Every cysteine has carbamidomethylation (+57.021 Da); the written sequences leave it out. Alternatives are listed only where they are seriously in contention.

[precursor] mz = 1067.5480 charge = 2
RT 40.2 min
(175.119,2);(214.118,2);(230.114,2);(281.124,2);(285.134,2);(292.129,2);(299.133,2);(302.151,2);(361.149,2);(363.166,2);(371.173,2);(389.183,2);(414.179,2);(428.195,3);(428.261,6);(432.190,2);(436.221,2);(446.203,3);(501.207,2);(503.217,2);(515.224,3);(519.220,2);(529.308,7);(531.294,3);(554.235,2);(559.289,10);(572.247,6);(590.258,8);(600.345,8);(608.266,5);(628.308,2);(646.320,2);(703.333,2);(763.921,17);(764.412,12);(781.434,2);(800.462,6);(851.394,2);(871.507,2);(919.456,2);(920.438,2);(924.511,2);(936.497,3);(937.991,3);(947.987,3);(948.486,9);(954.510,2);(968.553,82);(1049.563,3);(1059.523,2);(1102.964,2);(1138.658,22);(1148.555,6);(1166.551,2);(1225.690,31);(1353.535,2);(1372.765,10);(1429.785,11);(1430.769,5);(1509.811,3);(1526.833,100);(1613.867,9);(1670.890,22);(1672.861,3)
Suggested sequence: AASSFGSPGFSGLPASLATGPVR (high)
Modified residues: none; Elemental formula: C95H148N26O30; Monoisotopic mass: 2133.0855 Da; Error: -1.9 ppm; Share of listed intensity explained: 78%; Bond coverage: 15 of 22; Taxon: Homo sapiens; Observed mass: 2133.081 Da
Annotation: 175.119 is y(1), 230.114 is b(3), 292.129 is int. SFG, 299.133 is b(4)-H2O, 302.151 is int. PGF, 389.183 is int. FGSP, 428.261 is y(4), 446.203 is b(5)-H2O, 529.308 is y(5), 559.289 is int. PGFSGL, 590.258 is b(7)-H2O, 600.345 is y(6), 608.266 is b(7), 763.921 is y(16)++, 800.462 is y(8), 871.507 is y(9), 968.553 is y(10), 1138.658 is y(12), 1166.551 is b(13), 1225.690 is y(13), 1372.765 is y(14), 1429.785 is y(15), 1509.811 is y(16)-NH3, 1526.833 is y(16), 1613.867 is y(17), 1670.890 is y(18)

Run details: organism=Homo sapiens. Sample details: run type: fraction series; strain: Hep3B; material: cells; health: hepatocellular carcinoma; method: Q Exactive, data-dependent LC-MS/MS; fraction: fraction 16. The peptide ions were fragmented by HCD.